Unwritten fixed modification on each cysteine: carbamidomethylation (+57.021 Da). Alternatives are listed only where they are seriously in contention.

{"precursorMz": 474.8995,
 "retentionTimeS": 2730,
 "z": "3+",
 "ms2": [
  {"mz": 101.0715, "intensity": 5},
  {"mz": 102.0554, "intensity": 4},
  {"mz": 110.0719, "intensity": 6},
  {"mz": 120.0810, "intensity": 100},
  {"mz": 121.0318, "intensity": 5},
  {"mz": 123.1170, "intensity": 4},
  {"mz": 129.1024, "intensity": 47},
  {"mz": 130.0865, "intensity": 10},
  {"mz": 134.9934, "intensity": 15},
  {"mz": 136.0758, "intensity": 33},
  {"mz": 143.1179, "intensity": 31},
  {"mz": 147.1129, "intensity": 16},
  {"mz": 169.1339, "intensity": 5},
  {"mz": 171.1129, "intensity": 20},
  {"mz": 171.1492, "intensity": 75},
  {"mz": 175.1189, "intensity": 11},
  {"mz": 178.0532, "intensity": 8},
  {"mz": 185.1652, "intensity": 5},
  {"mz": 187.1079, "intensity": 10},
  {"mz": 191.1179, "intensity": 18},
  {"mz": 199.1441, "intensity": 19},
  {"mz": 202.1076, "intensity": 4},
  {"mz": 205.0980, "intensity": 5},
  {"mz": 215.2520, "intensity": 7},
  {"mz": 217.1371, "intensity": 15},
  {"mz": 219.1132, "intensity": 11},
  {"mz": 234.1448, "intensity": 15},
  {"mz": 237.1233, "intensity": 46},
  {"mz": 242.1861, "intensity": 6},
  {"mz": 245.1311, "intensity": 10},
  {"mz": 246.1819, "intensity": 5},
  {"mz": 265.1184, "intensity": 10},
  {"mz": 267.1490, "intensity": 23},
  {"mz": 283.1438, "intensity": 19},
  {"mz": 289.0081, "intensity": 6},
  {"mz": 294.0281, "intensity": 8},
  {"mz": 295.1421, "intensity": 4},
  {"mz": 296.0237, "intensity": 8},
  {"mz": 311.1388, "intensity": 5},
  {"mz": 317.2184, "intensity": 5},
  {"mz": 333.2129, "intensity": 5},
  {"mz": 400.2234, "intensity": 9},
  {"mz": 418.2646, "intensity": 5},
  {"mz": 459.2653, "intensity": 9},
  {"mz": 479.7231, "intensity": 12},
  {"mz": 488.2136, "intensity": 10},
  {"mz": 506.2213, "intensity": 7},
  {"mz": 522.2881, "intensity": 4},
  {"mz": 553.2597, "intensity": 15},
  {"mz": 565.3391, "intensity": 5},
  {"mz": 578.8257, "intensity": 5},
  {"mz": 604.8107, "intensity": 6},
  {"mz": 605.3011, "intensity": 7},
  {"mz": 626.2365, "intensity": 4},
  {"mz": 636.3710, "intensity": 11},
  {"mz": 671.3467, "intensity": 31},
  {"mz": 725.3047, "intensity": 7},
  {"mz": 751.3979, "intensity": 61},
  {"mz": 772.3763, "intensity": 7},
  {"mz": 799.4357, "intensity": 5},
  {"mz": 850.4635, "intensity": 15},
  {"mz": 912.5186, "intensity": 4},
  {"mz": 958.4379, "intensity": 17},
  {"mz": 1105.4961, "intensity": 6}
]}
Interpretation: VAFFGEGNHMVSK
Certainty: 99%
Mods: none; Molecular formula: C64H95N17O18S; Theoretical neutral mass: 1421.6762 Da; Intensity explained: 33%; Bonds covered: 7 of 12; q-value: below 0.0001; Protein: SHSP domain-containing protein (Esi_0255_0014, D7FTP7); Organism: Ectocarpus siliculosus
Assigned peaks:
  102.0554 imm(E)
  110.0719 imm(H)
  120.0810 imm(F)
  129.1024 y1-H2O
  130.0865 y1-NH3
  143.1179 a2
  147.1129 y1
  171.1129 b2
  234.1448 y2
  333.2129 y3
  479.7231 y9^2+
  553.2597 y10^2+
  772.3763 y7
  958.4379 y9
Likely also present: VVDAFTAVK [z=2] - b2 199.1441, y2 246.1819, y3 317.2184, y4 418.2646, y6 636.3710, y7 751.3979, y8 850.4635

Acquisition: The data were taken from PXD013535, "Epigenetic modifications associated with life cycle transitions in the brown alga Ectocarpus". Source organism: Ectocarpus siliculosus. The study surveys histone post-translational modifications in the brown alga Ectocarpus by mass spectrometry of gel-purified histones. It combines this census with ChIP-seq and RNA-seq of sporophyte and gametophyte generations to relate histone marks to generation-biased gene expression. The deposited runs are identification runs. Conditions of this sample: strain: Ec32; material: histones from isolated nuclei; extract: acid-extracted histones, SDS-PAGE gel band, protease digest. Enzyme: trypsin. Spectra from Q Exactive HF-X, fragmentation method HCD.